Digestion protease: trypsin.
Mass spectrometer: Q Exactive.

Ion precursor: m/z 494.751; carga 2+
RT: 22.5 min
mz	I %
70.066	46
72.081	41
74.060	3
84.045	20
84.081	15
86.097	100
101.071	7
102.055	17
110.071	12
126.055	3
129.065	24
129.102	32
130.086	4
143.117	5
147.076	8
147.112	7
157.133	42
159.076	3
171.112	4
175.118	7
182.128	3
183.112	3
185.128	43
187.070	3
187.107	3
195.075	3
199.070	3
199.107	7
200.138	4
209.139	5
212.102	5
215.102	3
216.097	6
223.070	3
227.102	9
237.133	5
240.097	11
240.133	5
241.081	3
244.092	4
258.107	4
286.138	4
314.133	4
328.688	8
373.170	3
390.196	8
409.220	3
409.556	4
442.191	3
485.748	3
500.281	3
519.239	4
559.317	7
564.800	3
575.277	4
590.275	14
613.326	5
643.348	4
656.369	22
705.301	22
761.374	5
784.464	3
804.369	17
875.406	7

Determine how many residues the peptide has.
Number of residues: 9.

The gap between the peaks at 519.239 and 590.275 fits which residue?
The difference is 71.036, which corresponds to alanine (A), residue mass 71.037.

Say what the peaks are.
147.112 (y1 +K) | 390.196 (y3 +NE) | 519.239 (y4 +E) | 590.275 (y5 +A) | 705.301 (y6 +D) | 804.369 (y7 +V) | 875.406 (y8 +A) | 185.128 (b2 +LA) | 129.102 (y1-H2O) | 130.086 (y1-NH3) | 373.170 (y3-NH3) | 157.133 (a2) | 485.748 (precursor-H2O²⁺) | 143.117 (AV-CO internal) | 159.076 (DA-CO internal) | 171.112 (AV internal) | 187.070 (DA internal) | 187.107 (VD-CO internal) | 215.102 (VD internal) | 216.097 (EN-CO internal) | 244.092 (EN internal) | 286.138 (AVD internal) | 72.081 (Imm-V) | 84.045 (Imm-E-H2O) | 84.081 (Imm-K-NH3) | 86.097 (Imm-L/I) | 102.055 (Imm-E)

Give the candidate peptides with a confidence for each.
LAVDAENEK [0.99]

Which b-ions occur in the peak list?
b2.

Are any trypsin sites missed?
Count: 0.